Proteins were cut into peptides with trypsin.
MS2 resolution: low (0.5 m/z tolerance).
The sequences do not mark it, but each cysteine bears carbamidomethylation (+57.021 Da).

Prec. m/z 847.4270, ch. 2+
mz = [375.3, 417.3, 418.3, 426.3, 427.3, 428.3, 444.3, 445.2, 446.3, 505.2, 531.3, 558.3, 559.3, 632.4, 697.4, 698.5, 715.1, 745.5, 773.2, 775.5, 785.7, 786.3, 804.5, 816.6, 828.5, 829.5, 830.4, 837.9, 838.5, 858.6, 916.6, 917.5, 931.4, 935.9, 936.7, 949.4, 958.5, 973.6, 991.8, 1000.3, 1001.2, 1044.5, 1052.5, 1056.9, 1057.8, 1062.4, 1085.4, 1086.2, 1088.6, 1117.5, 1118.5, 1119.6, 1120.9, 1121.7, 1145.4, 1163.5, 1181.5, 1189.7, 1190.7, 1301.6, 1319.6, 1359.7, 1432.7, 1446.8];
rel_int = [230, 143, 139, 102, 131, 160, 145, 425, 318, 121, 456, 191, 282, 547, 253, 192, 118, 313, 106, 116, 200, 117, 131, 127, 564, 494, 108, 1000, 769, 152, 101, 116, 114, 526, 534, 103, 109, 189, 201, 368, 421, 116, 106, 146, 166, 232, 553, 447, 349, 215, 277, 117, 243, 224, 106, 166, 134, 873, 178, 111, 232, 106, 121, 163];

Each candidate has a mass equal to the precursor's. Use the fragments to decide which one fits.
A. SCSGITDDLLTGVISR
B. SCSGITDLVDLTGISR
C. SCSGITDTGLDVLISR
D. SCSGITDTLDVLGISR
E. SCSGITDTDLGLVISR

Answer: A

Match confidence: firm, 99%
Peak labels:
y3	375.3
b5	505.2
y5	531.3
y6	632.4
y7	745.5
p-H2O 2+	838.5
y8	858.6
b9-H2O	931.4
b9	949.4
y9	973.6
b10-H2O	1044.5
b10	1062.4
y10	1088.6
b11	1163.5
y11	1189.7
y11 M+1	1190.7
b13-H2O	1301.6
b13	1319.6
y13	1359.7
b14	1432.7
y14	1446.8